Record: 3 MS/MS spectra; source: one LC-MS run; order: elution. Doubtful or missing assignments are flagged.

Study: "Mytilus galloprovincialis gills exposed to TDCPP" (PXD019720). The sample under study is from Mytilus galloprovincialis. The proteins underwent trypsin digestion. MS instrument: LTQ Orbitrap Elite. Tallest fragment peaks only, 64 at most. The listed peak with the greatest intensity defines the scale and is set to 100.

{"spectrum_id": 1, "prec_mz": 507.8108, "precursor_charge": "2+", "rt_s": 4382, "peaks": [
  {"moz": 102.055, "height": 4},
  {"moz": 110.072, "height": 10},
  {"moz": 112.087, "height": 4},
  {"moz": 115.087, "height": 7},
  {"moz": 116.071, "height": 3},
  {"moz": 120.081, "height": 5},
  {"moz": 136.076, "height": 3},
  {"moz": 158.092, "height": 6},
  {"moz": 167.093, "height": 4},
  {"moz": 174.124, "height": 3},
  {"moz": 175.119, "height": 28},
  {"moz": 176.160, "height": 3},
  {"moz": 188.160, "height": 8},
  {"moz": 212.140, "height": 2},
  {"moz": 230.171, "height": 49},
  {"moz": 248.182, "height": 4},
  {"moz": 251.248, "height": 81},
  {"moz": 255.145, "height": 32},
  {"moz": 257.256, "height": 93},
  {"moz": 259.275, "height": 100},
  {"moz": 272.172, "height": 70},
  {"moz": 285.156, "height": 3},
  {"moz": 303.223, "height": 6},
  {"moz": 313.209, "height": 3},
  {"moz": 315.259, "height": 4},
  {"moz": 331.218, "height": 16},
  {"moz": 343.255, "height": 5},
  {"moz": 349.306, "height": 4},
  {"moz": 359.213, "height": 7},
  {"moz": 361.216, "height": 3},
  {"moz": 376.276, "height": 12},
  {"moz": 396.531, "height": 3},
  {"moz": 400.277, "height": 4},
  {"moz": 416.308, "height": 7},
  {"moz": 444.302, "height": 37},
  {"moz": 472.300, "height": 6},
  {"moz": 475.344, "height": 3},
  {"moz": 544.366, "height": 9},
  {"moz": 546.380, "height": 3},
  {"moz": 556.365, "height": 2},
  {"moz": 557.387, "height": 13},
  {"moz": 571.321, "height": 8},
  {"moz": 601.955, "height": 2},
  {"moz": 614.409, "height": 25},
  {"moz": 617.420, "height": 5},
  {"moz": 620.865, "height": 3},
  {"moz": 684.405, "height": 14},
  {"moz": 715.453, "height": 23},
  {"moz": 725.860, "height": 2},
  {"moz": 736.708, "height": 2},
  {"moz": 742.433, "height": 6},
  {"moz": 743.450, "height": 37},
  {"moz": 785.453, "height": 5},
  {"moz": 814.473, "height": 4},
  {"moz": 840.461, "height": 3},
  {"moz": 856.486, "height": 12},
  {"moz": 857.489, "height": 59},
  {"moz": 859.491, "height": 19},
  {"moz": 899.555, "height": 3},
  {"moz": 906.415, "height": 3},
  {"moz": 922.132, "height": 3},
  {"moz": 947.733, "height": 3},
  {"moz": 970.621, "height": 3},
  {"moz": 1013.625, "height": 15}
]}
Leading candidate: [+229.1629]-TIIGEPR
Confidence in the match: good
Peak annotations:
102.055: imm E
112.087: imm R-NH3
158.092: y1-NH3
175.119: y1
230.171: cleaved tag
255.145: y2-NH3
272.172: y2
303.223: a1
331.218: b1
416.308: a2
444.302: b2
557.387: b3
571.321: y5
614.409: b4
684.405: y6
715.453: a5
743.450: b5

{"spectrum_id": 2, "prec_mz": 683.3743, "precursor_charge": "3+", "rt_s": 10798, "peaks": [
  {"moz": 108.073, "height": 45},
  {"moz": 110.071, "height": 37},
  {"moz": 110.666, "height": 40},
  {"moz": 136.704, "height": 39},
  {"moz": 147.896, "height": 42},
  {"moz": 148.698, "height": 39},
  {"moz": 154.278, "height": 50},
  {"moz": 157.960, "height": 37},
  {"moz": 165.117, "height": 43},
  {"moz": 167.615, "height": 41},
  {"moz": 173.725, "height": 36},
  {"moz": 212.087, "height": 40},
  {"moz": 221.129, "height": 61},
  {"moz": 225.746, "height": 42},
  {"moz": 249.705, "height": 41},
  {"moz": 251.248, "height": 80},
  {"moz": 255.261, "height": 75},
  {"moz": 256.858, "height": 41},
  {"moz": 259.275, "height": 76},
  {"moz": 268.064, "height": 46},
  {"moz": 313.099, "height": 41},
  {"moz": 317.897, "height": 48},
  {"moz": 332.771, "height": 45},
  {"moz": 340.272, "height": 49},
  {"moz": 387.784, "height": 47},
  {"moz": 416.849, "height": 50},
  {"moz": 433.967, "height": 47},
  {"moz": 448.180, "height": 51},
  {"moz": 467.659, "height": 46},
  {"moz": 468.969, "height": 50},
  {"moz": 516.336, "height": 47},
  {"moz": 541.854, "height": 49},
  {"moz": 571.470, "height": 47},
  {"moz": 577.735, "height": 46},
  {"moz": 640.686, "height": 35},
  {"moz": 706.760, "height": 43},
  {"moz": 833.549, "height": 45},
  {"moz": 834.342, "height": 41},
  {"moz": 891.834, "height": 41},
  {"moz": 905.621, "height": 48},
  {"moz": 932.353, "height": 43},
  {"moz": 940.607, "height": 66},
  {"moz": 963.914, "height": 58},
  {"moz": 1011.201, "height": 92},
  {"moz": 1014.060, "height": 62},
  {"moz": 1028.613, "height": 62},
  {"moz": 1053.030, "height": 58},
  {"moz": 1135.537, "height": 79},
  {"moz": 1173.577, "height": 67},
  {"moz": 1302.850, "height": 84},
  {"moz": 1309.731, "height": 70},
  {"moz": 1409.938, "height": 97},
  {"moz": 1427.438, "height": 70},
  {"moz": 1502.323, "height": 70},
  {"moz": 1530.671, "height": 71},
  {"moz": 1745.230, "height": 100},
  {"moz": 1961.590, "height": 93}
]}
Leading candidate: not identified

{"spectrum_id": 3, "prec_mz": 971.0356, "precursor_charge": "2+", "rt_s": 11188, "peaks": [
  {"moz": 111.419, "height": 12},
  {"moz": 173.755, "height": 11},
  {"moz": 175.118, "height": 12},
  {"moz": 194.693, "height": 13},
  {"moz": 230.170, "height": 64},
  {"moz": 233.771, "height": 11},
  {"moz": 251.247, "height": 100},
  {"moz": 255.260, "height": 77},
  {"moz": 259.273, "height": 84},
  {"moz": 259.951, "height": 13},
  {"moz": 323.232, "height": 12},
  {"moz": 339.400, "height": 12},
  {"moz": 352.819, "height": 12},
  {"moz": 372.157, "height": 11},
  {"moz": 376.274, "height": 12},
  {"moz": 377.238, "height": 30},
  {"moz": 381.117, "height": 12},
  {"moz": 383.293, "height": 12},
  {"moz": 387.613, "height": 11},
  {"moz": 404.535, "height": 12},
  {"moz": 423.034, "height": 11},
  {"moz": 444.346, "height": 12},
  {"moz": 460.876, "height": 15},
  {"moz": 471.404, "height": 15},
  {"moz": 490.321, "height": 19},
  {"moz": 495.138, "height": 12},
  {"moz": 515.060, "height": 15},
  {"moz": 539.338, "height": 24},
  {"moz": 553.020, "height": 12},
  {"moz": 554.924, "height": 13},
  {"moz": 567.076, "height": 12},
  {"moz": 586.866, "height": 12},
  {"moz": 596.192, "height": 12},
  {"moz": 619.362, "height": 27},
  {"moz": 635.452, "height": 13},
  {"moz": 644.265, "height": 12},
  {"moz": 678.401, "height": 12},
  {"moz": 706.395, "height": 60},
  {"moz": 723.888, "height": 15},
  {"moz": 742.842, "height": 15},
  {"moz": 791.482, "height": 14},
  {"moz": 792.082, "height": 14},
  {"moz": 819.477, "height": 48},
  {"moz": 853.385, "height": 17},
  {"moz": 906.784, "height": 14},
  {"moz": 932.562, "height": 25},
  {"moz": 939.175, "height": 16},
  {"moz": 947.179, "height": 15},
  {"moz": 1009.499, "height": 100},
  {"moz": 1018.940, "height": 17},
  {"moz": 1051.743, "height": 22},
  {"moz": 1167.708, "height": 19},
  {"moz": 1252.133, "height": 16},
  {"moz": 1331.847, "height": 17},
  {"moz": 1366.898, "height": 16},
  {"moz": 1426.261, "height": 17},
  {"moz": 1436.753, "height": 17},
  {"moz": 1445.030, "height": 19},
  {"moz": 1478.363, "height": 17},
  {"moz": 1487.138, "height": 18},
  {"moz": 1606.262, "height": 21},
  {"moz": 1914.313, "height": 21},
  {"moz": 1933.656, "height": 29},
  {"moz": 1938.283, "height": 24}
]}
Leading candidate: [+229.1629]-FLESIIPEEDYK[+229.1629]
Confidence in the match: good
Peak annotations:
230.170: cleaved tag
376.274: y1
377.238: b1
490.321: b2
539.338: y2
619.362: b3
678.401: a4
706.395: b4
791.482: a5
819.477: b5
932.562: b6
1009.499: y6